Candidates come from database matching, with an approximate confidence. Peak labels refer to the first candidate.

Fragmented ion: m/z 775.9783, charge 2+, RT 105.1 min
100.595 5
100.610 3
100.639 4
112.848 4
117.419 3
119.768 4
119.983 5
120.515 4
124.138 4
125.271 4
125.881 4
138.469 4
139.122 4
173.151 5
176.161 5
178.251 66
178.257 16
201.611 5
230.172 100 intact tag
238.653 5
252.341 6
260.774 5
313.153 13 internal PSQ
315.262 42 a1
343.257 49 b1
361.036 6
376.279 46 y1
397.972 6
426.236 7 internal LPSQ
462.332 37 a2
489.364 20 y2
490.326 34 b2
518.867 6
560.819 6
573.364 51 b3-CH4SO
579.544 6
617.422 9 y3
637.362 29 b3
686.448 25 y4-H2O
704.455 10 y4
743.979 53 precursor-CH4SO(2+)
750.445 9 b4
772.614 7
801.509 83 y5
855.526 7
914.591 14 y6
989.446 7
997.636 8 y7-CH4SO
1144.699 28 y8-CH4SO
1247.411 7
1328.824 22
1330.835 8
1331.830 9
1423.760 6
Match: (+229.16)-IFM(+15.99)LPSQIK(+229.16)
Assignment confidence: 99%
Alternatives: -
PTMs: a TMT 6/10/11-plex tag on the N-terminus, oxidation on M3 and a TMT 6/10/11-plex tag on K9
Elemental formula: C67[13C]8H125N13[15N]2O17S
Theoretical neutral mass: 1549.9308 Da
Error: +7.3 ppm
Share of listed intensity explained: 71%
Bonds covered: 8 of 8
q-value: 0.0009
Precursor neutral mass: 1549.942 Da
Cleavage: one end was not made by the enzyme

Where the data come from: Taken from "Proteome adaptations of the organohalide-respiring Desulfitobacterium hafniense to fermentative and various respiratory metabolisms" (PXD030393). The origin of the sample is Desulfitobacterium hafniense DCB-2. Sample details: strain: DCB-2; material: cells; extract: OFF-Gel peptide fraction; fraction: 12. The sample was digested using trypsin. Spectra were recorded on Orbitrap Fusion Lumos using HCD fragmentation.